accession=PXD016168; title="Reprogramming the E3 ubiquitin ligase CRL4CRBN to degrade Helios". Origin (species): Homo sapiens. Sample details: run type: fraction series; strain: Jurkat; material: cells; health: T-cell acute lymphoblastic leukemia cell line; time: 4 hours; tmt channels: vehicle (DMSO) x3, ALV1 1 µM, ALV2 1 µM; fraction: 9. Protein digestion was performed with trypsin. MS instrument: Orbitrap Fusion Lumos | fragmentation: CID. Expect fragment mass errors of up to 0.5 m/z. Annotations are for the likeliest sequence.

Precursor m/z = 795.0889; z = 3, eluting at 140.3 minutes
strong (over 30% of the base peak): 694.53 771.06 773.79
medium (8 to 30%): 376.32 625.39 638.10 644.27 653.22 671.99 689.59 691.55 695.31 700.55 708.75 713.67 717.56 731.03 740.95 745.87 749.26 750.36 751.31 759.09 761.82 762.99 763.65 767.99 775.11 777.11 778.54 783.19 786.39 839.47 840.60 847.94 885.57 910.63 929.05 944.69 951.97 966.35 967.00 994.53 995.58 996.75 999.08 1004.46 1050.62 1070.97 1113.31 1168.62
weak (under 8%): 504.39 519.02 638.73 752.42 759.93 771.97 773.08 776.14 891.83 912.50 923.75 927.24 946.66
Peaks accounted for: 376.32 [y7(2+)]; 694.53 [y6]; 751.31 [b12(2+) or y7]; 1168.62 [y11]
Candidate: [+229.1629]-TIGVMTM[+15.9949]VHGDNMGLVLPPR (50%) or [+229.1629]-TIGVM[+15.9949]TMVHGDNMGLVLPPR (10%) or something else (40%)
The fragments leave the site open.